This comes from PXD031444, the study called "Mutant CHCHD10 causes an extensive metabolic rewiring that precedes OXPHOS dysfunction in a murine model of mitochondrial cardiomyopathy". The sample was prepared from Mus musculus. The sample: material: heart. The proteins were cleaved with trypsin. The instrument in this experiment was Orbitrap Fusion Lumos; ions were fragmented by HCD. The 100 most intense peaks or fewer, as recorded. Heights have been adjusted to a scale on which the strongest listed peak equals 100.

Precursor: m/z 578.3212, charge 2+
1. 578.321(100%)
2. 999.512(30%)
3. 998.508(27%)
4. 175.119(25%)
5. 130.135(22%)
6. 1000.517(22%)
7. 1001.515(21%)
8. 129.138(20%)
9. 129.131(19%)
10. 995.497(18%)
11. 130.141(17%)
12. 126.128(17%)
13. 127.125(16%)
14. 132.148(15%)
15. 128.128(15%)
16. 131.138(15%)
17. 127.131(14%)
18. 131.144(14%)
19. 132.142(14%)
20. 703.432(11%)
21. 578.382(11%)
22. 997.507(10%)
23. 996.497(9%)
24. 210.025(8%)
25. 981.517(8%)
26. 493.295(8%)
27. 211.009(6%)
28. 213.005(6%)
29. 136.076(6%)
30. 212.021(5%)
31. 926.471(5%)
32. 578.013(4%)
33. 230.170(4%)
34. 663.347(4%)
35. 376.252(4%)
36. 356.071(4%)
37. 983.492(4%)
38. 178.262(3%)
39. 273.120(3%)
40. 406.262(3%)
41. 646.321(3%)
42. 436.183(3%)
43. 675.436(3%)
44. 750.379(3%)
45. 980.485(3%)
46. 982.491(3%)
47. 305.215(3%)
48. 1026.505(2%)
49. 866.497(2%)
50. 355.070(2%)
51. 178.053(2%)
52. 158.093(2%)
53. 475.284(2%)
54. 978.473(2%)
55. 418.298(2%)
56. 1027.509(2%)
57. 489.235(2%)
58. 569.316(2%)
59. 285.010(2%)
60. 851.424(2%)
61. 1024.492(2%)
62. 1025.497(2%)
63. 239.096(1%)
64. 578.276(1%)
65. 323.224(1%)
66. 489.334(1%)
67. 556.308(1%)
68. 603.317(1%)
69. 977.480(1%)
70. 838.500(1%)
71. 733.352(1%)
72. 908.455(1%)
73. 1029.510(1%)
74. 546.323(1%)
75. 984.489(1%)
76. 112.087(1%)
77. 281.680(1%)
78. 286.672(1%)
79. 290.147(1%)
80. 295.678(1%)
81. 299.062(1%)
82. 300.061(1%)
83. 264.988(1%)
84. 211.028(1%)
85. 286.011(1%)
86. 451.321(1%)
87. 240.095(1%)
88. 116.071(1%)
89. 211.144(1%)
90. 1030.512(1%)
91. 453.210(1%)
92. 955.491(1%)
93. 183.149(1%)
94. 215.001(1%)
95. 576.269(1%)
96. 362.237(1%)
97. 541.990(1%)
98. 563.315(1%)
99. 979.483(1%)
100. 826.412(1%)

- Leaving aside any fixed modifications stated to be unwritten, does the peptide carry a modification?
  Yes, it has a TMTpro tag on the N-terminus.

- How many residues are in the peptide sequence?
  Residues: 7.

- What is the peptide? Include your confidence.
  (+304.21)-TSPLYDR
How sure: 0.95

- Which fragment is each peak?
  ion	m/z
y_1+	175.12
y_2+	290.15
y_3+	453.21
y_5+	663.35
y_6+	750.38
b_1+	406.26
b_2+	493.30
b_4+	703.43
b_5+	866.50
b_6+	981.52
y_1-NH3+	158.09
y_2-NH3+	273.12
y_3-NH3+	436.18
y_5-NH3+	646.32
y_6-NH3+	733.35
b_2-H2O+	475.28
a_4+	675.44
a_5+	838.50
parent-H2O++	569.32
parent++	578.32
internal PLYD	489.24
imm R-NH3	112.09
imm Y	136.08
whole tag	305.22
tag reporter	126.13
tag reporter	127.13
tag reporter	127.13
tag reporter	128.13
tag reporter	129.13
tag reporter	129.14
tag reporter	130.14
tag reporter	130.14
tag reporter	131.14
tag reporter	131.14
tag reporter	132.14
tag reporter	132.15